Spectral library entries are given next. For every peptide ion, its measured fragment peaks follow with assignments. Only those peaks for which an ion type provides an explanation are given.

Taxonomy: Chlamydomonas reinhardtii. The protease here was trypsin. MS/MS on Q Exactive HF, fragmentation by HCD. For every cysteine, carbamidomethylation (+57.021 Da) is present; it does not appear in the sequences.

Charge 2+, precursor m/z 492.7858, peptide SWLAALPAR
157.109 4 y(1)-H2O
157.133 6 int. LA-CO
159.092 14 imm. W
169.097 6 int. PA
175.119 38 y(1)
185.129 12 int. LA
211.145 4 int. LP
246.124 75 a(2)
256.165 9 int. LAA
274.118 100 b(2)
326.182 31 y(3)-NH3
343.208 24 y(3)
387.200 8 b(3)
439.263 7 y(4)-NH3
456.293 18 y(4)
527.328 42 y(5)
598.367 74 y(6)
711.451 85 y(7)
Chance of being right: 99%

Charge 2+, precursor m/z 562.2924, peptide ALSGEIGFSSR
102.055 6 imm. E
112.087 3 imm. R-NH3
120.081 5 imm. F
145.061 13 int. SG
157.134 100 a(2)
158.092 3 y(1)-NH3
171.113 3 int. IG
173.128 3 int. LS-CO
175.119 18 y(1)
185.128 41 b(2)
187.072 6 int. GE
201.123 3 int. LS
207.113 6 int. FS-CO
235.107 9 int. FS
245.125 2 y(2)-NH3
254.150 3 b(3)-H2O
256.092 4 int. SGE-H2O
262.151 5 y(2)
272.161 5 b(3)
274.102 20 int. SGE
311.171 3 b(4)-H2O
332.157 4 y(3)-NH3
349.183 8 y(3)
387.185 3 int. LSGE
440.212 4 b(5)-H2O
458.226 5 b(5)
496.250 8 y(4)
536.249 3 y(5)-NH3
553.272 60 y(5)
666.356 36 y(6)
777.388 2 y(7)-H2O
795.396 8 y(7)
852.418 22 y(8)
921.437 5 y(9)-H2O
939.453 76 y(9)
Chance of being right: 99%

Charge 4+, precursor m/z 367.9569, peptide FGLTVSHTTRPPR
110.072 20 imm. H
120.081 100 imm. F
175.119 19 y(1)
177.102 3 a(2)
255.148 7 y(2)-NH3
272.174 9 y(2)
432.742 6 y(7)++
467.252 3 y(8)-H2O++
476.260 27 y(8)++
517.285 3 y(9)-NH3++
525.793 15 y(9)++
567.806 4 y(10)-NH3++
576.317 25 y(10)++
710.392 3 y(6)-NH3
Chance of being right: 99%

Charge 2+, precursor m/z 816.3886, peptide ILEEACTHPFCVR
110.072 16 imm. H
120.081 11 imm. F
158.092 9 y(1)-NH3
175.118 33 y(1)
199.180 74 a(2)
227.175 54 b(2)
243.134 23 int. LE
274.188 12 y(2)
356.219 16 b(3)
434.222 13 y(3)
678.339 100 y(5)
694.789 15 y(11)-NH3++
916.449 16 y(7)
1076.464 14 y(8)
1147.495 14 y(9)
1405.594 14 y(11)
Chance of being right: 99%

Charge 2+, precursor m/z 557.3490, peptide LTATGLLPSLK
129.102 16 y(1)-H2O
147.113 13 y(1)
187.144 64 a(2)
197.128 56 b(2)-H2O
215.139 38 b(2)
260.196 13 y(2)
268.165 23 b(3)-H2O
280.166 10 int. LPS-H2O
298.175 12 int. LPS
343.198 10 int. ATGL
444.283 100 y(4)
727.469 24 y(7)
828.519 20 y(8)
899.558 25 y(9)
Chance of being right: 99%